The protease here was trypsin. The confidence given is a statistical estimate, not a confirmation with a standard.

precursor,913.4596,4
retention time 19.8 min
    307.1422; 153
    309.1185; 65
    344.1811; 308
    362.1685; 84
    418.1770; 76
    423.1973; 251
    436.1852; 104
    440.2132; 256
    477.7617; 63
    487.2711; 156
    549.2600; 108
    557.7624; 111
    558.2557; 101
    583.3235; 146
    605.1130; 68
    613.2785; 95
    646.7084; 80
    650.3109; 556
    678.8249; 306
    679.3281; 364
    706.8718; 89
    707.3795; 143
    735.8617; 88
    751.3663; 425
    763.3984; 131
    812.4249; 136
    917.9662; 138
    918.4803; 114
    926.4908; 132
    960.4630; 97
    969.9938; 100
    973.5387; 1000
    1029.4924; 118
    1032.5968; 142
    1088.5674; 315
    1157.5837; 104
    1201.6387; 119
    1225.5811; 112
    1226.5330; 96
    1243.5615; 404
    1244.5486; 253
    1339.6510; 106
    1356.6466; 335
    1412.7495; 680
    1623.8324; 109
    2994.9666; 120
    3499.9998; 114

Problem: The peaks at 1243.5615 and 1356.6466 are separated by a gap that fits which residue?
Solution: Observed difference: 113.0851. Matching residue: leucine or isoleucine (L/I). Residue mass: 113.0841.

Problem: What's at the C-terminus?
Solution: Lysine [K].

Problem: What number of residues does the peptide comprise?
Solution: It contains 31 residues.

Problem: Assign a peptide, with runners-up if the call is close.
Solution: TPYIFEYNSQLLEAFPNPNPNLDPLITLEC(cam)K
Conf.: high, 99%

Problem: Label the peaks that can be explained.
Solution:
307.14: y2
344.18: int. TLE
362.17: b3
418.18: y3-H2O
423.20: int. PNPN
436.19: y3
440.21: int. PNLD
487.27: y8++
549.26: y4
650.31: y5
706.87: y12++
707.38: y12++ M+1
751.37: b6
763.40: y6
812.42: y14++
917.97: y16++
918.48: y16++ M+1
973.54: y8
1088.57: y9
1201.64: y10
1226.53: b10-NH3
1243.56: b10
1244.55: b10 M+1
1356.65: b11
1412.75: y12
1623.83: y14

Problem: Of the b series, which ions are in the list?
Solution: b3, b6, b10 and b11.

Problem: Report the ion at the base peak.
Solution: m/z 973.5387 is assigned as y8, that is, the last 8 residues (PLITLECK), charge 1+.

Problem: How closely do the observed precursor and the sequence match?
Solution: The computed m/z is 913.4576; the error is therefore +2.2 ppm.